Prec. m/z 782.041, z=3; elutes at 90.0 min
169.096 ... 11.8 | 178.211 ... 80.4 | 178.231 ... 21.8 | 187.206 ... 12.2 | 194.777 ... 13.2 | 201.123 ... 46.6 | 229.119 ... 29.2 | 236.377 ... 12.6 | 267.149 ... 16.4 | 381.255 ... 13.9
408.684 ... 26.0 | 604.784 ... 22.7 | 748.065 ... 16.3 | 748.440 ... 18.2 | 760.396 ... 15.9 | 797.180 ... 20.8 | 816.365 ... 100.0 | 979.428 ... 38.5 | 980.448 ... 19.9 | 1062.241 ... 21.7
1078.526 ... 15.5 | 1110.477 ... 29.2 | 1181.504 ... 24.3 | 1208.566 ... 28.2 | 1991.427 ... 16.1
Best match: DIFVK(gg)LTTMAMYPEDHYR 0.90
Modifications: a diglycine remnant of ubiquitin on K5
Chemical formula: C105H158N26O31S2
Residues whose order the peaks leave open: D1-I2, F3-M9, P13-R18
What each peak is: 816.365 = y6, 201.123 = a2, 979.428 = y7, 229.119 = b2, 1110.477 = y8, 408.684 = y6^2+, 1181.504 = y9

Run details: organism=Homo sapiens. Sample details: strain: HEK293T; material: cells; genotype: mysterin RZ finger mutant (H4509A) overexpression; extract: K-ε-GG ubiquitin remnant peptide enrichment. The peptides result from digestion with trypsin. Setup: Orbitrap Fusion Lumos, HCD.